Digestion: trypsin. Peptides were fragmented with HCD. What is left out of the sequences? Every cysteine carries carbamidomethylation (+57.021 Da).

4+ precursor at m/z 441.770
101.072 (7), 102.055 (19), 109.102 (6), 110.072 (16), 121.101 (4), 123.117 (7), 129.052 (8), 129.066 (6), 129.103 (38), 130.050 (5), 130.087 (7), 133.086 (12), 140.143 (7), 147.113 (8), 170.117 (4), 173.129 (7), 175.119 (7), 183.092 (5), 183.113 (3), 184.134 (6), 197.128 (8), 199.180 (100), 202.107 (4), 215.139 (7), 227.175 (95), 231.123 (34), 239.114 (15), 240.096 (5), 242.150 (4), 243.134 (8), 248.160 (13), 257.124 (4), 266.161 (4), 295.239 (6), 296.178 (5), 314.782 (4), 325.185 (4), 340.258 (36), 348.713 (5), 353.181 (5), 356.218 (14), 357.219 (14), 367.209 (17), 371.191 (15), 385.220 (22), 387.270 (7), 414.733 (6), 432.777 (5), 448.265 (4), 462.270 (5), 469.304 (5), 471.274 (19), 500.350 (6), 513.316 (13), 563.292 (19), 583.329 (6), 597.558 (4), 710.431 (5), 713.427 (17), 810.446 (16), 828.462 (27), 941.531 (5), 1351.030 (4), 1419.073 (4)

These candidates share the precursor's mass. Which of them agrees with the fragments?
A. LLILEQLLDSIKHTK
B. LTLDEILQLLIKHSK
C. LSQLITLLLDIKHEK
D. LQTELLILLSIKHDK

It is A, LLILEQLLDSIKHTK.

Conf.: confident, 99%
Assigned peaks:
199.180	a2
227.175	b2
129.103	y1-18
340.258	b3
828.462	y7
385.220	y3
471.274	y8^2+
102.055	Imm-E
367.209	y3-18
713.427	y6
110.072	Imm-H
810.446	y7-18
239.114	internal-HT
371.191	internal-LEQ
357.219	y6^2+
356.218	internal-ILE
248.160	y2
513.316	y4
243.134	internal-LE
147.113	y1
130.087	y1-17
101.072	Imm-Q
215.139	internal-LE-28
414.733	y7^2+
583.329	y10-17^2+
941.531	y8
469.304	internal-LILE
353.181	internal-LEQ-18
462.270	y8-18^2+
242.150	internal-QL
266.161	internal-KH